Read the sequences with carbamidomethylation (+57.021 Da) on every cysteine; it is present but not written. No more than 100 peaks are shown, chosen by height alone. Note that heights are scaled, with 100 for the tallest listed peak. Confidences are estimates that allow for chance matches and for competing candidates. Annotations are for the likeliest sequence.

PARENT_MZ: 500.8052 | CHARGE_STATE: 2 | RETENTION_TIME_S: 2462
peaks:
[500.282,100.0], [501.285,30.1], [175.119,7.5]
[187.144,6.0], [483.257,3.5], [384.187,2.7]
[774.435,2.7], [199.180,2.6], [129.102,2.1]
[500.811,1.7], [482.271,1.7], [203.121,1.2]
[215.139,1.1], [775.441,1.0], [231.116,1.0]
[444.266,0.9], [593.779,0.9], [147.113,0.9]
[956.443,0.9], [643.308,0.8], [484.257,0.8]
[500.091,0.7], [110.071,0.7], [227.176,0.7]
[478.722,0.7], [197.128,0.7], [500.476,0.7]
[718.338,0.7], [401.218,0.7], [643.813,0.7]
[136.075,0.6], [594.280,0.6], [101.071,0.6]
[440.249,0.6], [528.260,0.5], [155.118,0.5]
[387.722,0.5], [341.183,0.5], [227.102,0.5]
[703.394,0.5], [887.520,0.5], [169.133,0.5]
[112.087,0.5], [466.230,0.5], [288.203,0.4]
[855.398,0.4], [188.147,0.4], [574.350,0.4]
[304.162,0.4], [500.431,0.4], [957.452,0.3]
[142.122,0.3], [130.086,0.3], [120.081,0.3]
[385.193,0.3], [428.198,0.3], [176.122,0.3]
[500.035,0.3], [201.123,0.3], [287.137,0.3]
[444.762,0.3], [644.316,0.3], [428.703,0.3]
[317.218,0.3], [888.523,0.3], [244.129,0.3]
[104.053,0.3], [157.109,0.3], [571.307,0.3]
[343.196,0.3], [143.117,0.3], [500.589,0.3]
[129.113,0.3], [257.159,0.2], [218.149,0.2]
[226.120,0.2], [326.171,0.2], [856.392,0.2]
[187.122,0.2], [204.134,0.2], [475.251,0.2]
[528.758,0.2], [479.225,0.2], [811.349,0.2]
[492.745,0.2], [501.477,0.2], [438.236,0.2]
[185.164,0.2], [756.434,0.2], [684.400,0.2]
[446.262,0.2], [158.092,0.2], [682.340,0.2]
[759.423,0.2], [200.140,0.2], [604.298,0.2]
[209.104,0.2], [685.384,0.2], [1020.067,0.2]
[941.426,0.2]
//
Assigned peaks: 147.11 y1, 204.13 y2, 317.22 y3, 446.26 y4, 574.35 y5, 703.39 y6, 774.44 y7, 387.72 y7^2+, 887.52 y8, 444.27 y8^2+, 227.18 b2, 684.40 b6, 129.10 y1-18, 130.09 y1-17, 685.38 y6-18, 343.20 y6-18^2+, 756.43 y7-18, 199.18 a2, 775.44 y7 M+1, 888.52 y8 M+1
Proposed peptide: LLAEKELGK
Conf.: 0.99
Chemical formula: C45H81N11O14 | Matched intensity: 8% | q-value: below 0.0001 | Residues the ladder does not order: none
Likely co-fragmented peptide: TIVMVTHNEEQAK [z=3] - 215.14 b2, 218.15 y2, 475.25 y4, 604.30 y5, 718.34 y6, 855.40 y7, 956.44 y8

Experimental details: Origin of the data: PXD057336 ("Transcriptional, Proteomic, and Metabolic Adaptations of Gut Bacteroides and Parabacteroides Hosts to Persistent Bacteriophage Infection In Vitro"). Proteins were subjected to digestion with trypsin. Instrument: Orbitrap Exploris 480, HCD.